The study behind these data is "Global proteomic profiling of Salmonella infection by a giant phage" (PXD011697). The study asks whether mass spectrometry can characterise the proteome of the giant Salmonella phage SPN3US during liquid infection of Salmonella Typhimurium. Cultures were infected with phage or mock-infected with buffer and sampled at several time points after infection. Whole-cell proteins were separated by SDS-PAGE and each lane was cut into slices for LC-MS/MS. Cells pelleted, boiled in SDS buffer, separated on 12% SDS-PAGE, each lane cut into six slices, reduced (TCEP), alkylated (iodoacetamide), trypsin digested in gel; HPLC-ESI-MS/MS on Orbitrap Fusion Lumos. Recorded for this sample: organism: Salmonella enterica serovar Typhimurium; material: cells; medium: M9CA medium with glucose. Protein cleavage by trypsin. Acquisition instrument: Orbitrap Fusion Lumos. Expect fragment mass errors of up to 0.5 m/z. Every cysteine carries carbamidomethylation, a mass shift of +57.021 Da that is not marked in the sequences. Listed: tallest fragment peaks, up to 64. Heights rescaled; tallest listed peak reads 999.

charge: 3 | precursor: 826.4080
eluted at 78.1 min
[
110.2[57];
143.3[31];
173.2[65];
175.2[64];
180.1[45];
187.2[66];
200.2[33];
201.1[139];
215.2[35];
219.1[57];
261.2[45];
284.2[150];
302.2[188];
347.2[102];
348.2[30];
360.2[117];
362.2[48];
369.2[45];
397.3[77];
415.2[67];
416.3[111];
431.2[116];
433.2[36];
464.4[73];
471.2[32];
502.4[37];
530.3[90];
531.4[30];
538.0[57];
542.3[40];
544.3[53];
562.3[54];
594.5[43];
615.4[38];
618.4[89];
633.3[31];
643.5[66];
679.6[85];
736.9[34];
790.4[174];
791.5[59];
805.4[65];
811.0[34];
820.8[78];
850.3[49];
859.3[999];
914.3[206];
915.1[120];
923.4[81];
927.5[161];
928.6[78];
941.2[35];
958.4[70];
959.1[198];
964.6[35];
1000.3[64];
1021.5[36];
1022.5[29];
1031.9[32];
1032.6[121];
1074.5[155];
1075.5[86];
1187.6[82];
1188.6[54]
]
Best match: AETLM[Oxidation]AQPFDAVIFHGDSDKLR (0.99)
Modifications: oxidation on M5
Monoisotopic mass: 2476.2057 Da
Precursor mass error: -1.4 ppm
Bond coverage: 15 of 21
Neutral mass: 2476.202 Da
Order not shown by the fragments: A1-E2, P8-F9, A11-V12, G16-D17, S18-D19, K20-L21
Matched peaks:
  110.2 imm(H)
  173.2 a2
  175.2 y1
  201.1 b2
  284.2 b3-H2O
  302.2 b3
  397.3 b4-H2O
  415.2 b4
  416.3 y3
  464.4 y8^2
  538.0 y9^2
  544.3 b5-H2O
  562.3 b5
  594.5 y10^2
  615.4 b6-H2O
  618.4 y5
  633.3 b6
  679.6 y12^2
  736.9 y13^2
  790.4 y7
  791.5 y7+i
  859.3 y15^2
  923.4 y16^2
  927.5 y8
  928.6 y8+i
  958.4 y17^2
  1074.5 y9
  1075.5 y9+i
  1187.6 y10
  1188.6 y10+i